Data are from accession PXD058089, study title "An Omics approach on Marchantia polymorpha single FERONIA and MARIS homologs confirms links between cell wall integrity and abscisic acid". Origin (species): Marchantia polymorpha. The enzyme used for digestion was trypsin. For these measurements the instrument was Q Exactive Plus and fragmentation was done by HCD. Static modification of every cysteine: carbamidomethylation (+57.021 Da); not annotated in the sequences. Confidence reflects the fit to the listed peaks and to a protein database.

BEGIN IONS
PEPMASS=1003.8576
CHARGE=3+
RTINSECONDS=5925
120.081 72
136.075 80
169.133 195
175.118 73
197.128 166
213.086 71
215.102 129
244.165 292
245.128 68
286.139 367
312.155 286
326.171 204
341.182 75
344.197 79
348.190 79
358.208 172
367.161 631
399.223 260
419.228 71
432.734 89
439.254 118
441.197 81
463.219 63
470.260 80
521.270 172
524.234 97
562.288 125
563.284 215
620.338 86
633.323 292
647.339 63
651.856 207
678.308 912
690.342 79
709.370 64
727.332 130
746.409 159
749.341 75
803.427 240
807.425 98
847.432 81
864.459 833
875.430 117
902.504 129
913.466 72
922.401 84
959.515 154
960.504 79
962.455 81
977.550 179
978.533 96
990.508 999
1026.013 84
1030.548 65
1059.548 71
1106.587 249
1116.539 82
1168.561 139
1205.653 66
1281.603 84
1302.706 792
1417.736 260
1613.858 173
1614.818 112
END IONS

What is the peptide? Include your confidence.
DVALYALGVGAPGPDPVDPVELPFVYNPK
Confidence: near certain, 99%

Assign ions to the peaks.
990.508,y18^2+
864.459,y7
1302.706,y11
367.161,PGPD internal
286.139,b3
244.165,y2
633.323,b6
312.155,DPV internal
399.223,b4
1417.736,y12
1106.587,y9
803.427,b8
563.284,PGPDPV internal
651.856,y11^2+
326.171,PVE internal
169.133,PV-CO internal
977.550,y8
1613.858,y14
521.270,y4
358.208,y3
197.128,PV internal
746.409,b7
959.515,b10
902.504,b9
215.102,b2
562.288,b5
439.254,PVEL internal
807.425,y14^2+
524.234,PDPVD internal
432.734,y7^2+
620.338,y5
847.432,y7-NH3
441.197,DPVE internal
136.075,imm. Y
344.197,PFV internal
348.190,ALY internal
341.182,y3-NH3
120.081,imm. F
913.466,y16^2+
419.228,ALYA internal
213.086,PD internal
245.128,PF internal
1205.653,y10
1030.548,b11
709.370,y12^2+

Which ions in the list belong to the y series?
y2, y3, y4, y5, y7, y8, y9, y10, y11, y12, y14, y16 and y18.